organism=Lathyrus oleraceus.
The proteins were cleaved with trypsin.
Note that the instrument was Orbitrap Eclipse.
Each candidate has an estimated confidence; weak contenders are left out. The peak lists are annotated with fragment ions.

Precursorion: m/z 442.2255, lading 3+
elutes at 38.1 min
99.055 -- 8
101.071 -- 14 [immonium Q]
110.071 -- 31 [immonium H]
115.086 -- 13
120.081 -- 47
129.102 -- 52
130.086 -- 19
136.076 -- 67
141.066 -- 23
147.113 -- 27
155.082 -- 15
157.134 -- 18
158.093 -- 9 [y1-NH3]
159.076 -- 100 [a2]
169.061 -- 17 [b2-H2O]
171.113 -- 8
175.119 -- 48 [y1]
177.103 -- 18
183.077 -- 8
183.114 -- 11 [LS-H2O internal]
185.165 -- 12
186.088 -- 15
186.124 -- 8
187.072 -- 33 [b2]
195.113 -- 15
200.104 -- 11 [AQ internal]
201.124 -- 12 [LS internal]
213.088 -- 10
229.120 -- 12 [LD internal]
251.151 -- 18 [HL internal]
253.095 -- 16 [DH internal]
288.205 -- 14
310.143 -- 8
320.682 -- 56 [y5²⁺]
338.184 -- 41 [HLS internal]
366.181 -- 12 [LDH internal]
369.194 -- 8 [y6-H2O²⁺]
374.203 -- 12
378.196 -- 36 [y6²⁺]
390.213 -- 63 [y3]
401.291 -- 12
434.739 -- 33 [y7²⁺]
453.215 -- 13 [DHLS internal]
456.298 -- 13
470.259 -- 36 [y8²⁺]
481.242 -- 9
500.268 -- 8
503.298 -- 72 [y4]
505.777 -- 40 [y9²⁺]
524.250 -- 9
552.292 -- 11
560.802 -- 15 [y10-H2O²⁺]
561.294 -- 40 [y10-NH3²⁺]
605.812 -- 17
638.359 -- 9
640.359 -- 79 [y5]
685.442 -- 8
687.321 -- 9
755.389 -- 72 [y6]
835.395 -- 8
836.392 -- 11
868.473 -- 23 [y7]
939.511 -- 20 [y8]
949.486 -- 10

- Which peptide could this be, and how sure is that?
  DAQAALDHLSQR
Est. probability: 99%

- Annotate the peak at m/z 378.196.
  m/z 378.196 is due to y6²⁺, that is, the last 6 residues (DHLSQR), charge 2+.

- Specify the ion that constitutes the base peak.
  You are looking at a2 at m/z 159.076, which corresponds to the first 2 residues (DA), charge 1+, minus CO.

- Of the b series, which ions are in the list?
  b2.

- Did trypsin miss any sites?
  No.